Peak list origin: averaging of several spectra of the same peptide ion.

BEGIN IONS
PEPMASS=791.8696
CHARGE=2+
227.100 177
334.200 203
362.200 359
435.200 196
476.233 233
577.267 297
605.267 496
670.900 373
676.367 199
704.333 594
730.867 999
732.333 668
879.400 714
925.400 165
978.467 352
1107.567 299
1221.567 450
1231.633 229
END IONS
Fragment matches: 879.400 -> y7 | 732.333 -> y6 | 704.333 -> b6 | 605.267 -> b5 | 1221.567 -> y10 | 978.467 -> y8 | 577.267 -> a5 | 435.200 -> y3
Shortlist:
1. Q(pyro)LHNEVFPAEMER: almost certain, 99%
Modifications: cyclisation to pyroglutamate on Q1
Elemental formula: C69H103N19O22S
Calculated mass: 1581.7246 Da
Intensity explained: 54%
Cleavages seen: 5 of 12
Order not fixed by the main ion series: Q1-H3, N4-E5, P8-E10, M11-R13

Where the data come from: The biological source of the sample is Rattus norvegicus. The data were collected using CID fragmentation.